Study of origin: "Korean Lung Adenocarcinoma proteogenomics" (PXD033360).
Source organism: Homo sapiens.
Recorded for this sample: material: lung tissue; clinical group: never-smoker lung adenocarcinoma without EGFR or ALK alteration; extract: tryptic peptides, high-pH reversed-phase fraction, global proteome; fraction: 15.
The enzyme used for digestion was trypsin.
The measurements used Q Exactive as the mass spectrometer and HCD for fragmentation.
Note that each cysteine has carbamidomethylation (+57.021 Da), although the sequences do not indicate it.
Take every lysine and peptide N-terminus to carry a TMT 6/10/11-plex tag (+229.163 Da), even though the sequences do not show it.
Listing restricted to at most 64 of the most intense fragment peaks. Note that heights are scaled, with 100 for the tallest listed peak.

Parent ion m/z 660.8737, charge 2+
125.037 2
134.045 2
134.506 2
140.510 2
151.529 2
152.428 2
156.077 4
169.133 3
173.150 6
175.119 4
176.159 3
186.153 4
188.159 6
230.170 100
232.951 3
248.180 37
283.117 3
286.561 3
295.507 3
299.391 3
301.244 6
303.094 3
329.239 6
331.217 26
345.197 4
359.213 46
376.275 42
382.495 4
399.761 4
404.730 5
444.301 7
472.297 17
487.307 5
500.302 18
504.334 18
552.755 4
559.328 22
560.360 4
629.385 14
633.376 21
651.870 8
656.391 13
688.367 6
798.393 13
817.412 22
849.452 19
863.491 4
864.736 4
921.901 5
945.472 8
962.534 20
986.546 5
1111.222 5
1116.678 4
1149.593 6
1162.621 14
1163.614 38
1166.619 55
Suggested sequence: ELSEEQK
Probability: 99%
Close rivals: none
Calculated monoisotopic mass: 1319.7338 Da
Matched intensity: 54%
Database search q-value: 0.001
Neutral mass: 1319.733 Da
Identified fragments: intact tag = 230.17; a1 = 331.22; b1 = 359.21; y1 = 376.28; a2 = 444.30; b2 = 472.30; y2-NH3 = 487.31; y2 = 504.33; b3 = 559.33; y3 = 633.38; precursor-H2O++ = 651.87; b4 = 688.37; b5 = 817.41; y5 = 849.45; b6 = 945.47; y6 = 962.53